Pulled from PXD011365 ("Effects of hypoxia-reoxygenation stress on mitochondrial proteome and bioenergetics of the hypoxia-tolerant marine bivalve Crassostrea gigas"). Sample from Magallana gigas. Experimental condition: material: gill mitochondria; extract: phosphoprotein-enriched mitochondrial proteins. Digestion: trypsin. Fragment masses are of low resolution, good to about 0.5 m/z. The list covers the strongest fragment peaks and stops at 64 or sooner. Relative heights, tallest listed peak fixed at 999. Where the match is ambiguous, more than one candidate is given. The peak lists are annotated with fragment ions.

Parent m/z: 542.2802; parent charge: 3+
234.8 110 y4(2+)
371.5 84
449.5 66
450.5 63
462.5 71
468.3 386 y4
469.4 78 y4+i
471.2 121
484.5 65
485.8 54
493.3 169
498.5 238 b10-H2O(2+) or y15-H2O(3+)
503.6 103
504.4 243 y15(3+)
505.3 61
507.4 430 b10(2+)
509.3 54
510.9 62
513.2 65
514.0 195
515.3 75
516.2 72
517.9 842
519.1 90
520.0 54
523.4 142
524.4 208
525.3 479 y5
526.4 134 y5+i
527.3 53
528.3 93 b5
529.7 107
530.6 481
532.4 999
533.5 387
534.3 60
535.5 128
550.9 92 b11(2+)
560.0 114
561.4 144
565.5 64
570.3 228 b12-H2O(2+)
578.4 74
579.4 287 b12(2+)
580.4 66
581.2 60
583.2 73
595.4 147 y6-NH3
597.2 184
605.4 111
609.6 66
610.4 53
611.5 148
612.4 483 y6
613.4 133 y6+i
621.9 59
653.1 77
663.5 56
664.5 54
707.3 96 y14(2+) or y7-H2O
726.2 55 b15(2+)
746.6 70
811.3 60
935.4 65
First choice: NPSKTEEGGLSGPPVR - confident, 99%
Monoisotopic mass: 1623.8216 Da
Precursor error: -1.8 ppm
Explained intensity: 36%
Precursor neutral mass: 1623.819 Da
Stretches of unproven order: P2-T5, E6-L10, P13-V15